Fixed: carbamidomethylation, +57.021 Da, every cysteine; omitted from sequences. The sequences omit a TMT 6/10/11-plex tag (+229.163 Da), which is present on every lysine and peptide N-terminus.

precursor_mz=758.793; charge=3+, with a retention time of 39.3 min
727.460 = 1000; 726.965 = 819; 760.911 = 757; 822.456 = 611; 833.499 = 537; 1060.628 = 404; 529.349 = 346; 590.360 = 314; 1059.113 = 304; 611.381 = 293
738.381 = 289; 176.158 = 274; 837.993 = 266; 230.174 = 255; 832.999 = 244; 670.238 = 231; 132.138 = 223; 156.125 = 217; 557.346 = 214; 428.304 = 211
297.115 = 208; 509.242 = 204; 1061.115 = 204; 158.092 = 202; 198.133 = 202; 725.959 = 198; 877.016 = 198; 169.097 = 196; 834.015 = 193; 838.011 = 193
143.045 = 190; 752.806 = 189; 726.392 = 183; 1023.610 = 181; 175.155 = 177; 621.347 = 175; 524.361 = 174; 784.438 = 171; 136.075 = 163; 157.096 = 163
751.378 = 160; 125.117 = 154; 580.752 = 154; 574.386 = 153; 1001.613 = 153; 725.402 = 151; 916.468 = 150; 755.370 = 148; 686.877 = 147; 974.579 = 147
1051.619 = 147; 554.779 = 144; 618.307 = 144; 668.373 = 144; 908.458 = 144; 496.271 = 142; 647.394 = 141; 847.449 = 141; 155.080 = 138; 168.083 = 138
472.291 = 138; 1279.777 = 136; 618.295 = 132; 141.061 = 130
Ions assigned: 725.40 (y4); 822.46 (y5); 590.36 (y6(2+)); 837.99 (y11(2+)); 428.30 (b2); 529.35 (b3); 726.97 (b10(2+)); 833.00 (b12(2+)); 727.46 (b10(2+) M+1)
Candidates, best first:
- VVTAPGEVIKPDSFK	almost certain, 99%
Modified residues: only the fixed ones | Share of listed intensity explained: 26% | Backbone bonds with an ion: 7 of 14 | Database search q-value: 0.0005

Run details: Recorded for this sample: organism: Haematococcus pluvialis; material: extracellular vesicles from culture medium; treatment: high light (350 µmol/m2/s) and sodium acetate (45 mM) stress; extract: exosome protein extraction kit, tryptic peptides; method: TMT labelling, HPLC fractionation, LC-MS/MS. The protease used was trypsin.